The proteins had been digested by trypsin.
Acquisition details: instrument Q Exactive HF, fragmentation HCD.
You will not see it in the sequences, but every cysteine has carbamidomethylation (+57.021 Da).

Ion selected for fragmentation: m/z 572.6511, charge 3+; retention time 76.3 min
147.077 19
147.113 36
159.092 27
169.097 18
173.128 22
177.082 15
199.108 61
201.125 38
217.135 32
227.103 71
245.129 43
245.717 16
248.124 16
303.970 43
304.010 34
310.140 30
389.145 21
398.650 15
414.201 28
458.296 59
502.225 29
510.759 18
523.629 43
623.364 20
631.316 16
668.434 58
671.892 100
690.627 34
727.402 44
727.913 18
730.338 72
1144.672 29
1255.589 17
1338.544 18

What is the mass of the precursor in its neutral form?
M = (m/z − 1.00728) × 3 = 1714.931 Da.

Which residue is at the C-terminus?
Residue: lysine (K).

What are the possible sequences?
FPEPTPLEHPIPTLK - 99%

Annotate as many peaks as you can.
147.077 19 n/a
147.113 36 y1
159.092 27 n/a
169.097 18 n/a
173.128 22 n/a
177.082 15 n/a
199.108 61 n/a
201.125 38 n/a
217.135 32 a2
227.103 71 n/a
245.129 43 b2
245.717 16 n/a
248.124 16 n/a
303.970 43 n/a
304.010 34 n/a
310.140 30 n/a
389.145 21 n/a
398.650 15 n/a
414.201 28 n/a
458.296 59 y4
502.225 29 n/a
510.759 18 n/a
523.629 43 y14+++
623.364 20 y11++
631.316 16 n/a
668.434 58 y6
671.892 100 y12++
690.627 34 n/a
727.402 44 y13-H2O++
727.913 18 n/a
730.338 72 n/a
1144.672 29 y10
1255.589 17 n/a
1338.544 18 n/a